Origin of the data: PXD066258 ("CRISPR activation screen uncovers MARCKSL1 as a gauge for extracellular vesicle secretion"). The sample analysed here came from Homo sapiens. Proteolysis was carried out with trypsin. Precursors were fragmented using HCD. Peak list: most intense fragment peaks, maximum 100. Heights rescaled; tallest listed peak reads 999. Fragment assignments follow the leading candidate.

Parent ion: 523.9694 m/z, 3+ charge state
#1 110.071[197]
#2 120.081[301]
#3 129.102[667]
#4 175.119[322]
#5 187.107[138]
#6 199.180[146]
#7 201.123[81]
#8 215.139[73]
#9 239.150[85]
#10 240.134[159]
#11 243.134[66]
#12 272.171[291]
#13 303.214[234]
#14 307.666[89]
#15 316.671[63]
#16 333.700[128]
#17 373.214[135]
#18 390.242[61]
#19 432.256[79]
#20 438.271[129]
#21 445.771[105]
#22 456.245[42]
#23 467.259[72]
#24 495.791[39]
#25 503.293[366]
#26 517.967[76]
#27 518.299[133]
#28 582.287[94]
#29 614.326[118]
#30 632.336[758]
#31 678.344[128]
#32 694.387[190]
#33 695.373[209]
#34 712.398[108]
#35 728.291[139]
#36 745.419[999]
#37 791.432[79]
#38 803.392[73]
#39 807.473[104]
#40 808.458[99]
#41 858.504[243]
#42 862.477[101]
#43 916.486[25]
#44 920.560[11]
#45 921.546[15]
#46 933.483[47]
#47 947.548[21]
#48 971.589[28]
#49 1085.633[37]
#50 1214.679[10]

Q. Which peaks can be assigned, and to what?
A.
  175.119 y1 +R
  303.214 y2 +K
  432.256 y3 +E
  503.293 y4 +A
  632.336 y5 +E
  316.671 y5 2+
  745.419 y6 +L
  373.214 y6 2+
  858.504 y7 +L
  971.589 y8 +L
  1085.633 y9 +N
  1214.679 y10 +E
  712.398 b6
  614.326 y5-H2O
  307.666 y5-H2O 2+
  239.150 b2-H2O
  240.134 b2-NH3
  120.081 b2-H2O 2+
  467.259 b4-H2O
  582.287 b5-NH3
  694.387 b6-H2O
  695.373 b6-NH3
  807.473 b7-H2O
  808.458 b7-NH3
  920.560 b8-H2O
  921.546 b8-NH3
  517.967 precursor-H2O 3+
  518.299 precursor-NH3 3+
  215.139 internal LE-CO
  243.134 internal LE
  456.245 internal VENL

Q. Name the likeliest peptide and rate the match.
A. QKVENLLLEAEKR [99%]

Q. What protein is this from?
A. Rho-associated protein kinase 2 (ROCK2, O75116), residues 748 to 760.

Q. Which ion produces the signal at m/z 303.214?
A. The peak at m/z 303.214 is the ion y2, which here means the last 2 residues (KR), charge 1+.

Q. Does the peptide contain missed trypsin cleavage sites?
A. It contains 2, located after K2 and K12.

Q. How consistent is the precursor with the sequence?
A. Theoretical m/z = 523.9701, thus error = -1.4 ppm.